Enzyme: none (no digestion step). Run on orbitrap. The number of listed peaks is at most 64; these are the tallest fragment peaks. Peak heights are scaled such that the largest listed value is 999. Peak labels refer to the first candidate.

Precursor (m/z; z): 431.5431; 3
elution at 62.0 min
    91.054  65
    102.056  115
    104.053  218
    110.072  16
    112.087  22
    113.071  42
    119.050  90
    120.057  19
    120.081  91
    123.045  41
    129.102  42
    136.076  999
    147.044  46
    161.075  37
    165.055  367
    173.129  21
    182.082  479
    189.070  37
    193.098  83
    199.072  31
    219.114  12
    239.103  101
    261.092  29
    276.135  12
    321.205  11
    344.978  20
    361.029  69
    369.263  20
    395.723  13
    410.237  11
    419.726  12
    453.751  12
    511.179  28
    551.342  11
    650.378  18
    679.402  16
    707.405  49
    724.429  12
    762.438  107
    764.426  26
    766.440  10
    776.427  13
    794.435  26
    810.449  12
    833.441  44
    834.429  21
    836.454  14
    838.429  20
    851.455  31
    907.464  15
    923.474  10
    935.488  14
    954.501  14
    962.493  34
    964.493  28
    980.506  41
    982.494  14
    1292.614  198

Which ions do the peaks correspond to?
182.082	y1 +Y
239.103	y2 +G
650.378	b5
707.405	b6 +G
838.429	b7 +M
419.726	b7(2+)
679.402	a6
810.449	a7
1292.614	precursor
161.075	int. GM-28
189.070	int. GM
219.114	int. FA
261.092	int. ME
276.135	int. FAG
102.056	imm E
104.053	imm M
112.087	imm R-17
120.081	imm F
136.076	imm Y

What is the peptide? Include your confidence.
RFKFAGMESGY
ID confidence: fairly high
Lower-ranked matches: none close

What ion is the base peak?
Ion: imm Y. m/z: 136.076. Corresponds to the immonium ion of tyrosine.